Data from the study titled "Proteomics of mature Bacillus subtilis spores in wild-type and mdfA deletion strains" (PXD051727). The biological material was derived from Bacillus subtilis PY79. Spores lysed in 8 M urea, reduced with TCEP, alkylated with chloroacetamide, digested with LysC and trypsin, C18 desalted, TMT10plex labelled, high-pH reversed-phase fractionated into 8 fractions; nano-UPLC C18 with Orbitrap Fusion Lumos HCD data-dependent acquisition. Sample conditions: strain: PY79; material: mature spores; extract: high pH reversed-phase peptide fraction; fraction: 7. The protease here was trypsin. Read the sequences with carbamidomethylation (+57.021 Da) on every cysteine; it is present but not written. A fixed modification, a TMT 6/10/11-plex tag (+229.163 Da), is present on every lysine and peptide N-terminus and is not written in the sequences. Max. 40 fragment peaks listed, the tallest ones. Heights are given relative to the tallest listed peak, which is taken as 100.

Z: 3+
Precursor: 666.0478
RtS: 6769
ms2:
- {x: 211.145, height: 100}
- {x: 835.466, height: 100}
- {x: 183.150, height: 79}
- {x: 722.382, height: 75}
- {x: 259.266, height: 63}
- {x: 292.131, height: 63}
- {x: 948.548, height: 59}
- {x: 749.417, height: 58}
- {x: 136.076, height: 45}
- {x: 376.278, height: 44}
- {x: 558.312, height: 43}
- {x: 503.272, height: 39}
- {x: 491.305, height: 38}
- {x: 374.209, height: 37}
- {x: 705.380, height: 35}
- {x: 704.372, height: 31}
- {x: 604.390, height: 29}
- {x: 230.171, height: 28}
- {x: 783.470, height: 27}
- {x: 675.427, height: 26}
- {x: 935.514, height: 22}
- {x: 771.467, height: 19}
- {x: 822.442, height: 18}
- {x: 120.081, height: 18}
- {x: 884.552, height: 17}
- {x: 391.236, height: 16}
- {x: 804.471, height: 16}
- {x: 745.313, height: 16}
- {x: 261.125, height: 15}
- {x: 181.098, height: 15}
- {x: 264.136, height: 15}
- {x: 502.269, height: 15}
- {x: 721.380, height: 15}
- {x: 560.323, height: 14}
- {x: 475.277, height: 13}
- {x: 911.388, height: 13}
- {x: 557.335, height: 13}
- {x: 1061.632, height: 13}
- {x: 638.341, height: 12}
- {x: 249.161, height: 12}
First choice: IMTM[+15.9949]LLIMEALDK (confidence 70%); or IM[+15.9949]TMLLIMEALDK (confidence 30%)
The site of the modification is ambiguous.
Protein match: D-alanyl-D-alanine carboxypeptidase DacF (dacF, P38422)
Position in protein: 68-80
Organism: Bacillus subtilis
Measured neutral mass: 1995.122 Da
Explained peaks under the best match: whole tag at 230.17, y1+ at 376.28, y2+ at 491.31, b3-H2O+ at 557.34, y3+ at 604.39, y4+ at 675.43, b4-H2O+ at 704.37, b4+ at 722.38, b5-CH4SO+ at 771.47, y5+ at 804.47, b5+ at 835.47, b6-CH4SO+ at 884.55, y6+ at 935.51, b6+ at 948.55, b7+ at 1061.63